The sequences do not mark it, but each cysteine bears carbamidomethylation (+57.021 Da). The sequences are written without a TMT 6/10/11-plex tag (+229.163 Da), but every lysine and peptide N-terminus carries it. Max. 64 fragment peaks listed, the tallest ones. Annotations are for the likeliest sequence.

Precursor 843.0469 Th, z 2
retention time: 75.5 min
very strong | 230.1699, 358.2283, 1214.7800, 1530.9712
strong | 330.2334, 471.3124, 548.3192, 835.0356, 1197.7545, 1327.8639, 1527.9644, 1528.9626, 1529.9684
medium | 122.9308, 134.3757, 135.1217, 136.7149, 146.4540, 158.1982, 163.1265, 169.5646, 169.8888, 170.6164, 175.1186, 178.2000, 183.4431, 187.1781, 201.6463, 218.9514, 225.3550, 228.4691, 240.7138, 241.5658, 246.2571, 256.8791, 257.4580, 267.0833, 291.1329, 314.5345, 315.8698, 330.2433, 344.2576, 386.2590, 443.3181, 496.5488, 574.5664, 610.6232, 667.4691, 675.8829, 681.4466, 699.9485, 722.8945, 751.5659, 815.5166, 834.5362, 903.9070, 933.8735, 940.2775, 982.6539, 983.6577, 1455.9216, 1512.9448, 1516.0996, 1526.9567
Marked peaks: y1 +R (175.1186), y4 +PYL (548.3192), y8 (1214.7800), y9 +L (1327.8639), b1 +Q (358.2283), b2 +L (471.3124), b4 +PL (681.4466), y8-NH3 (1197.7545), a1 (330.2334), a2 (443.3181), precursor-NH3++ (834.5362), internal-PLVK (667.4691), intact tag (230.1699)
Candidate: QLPLVKPYLR
Posterior probability: 0.99
PTMs: only the fixed ones; Chemical formula: C75[13C]8H139N17[15N]2O17; Precursor error: -0.8 ppm; Matched intensity: 43%; Bonds covered: 5 of 9; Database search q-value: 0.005; Observed mass: 1684.079 Da

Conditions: The study covers Homo sapiens and Bos taurus. Experimental condition: strain: MM.1S; material: cells. Enzyme: trypsin. The instrument in this experiment was Orbitrap Fusion Lumos; ions were fragmented by HCD.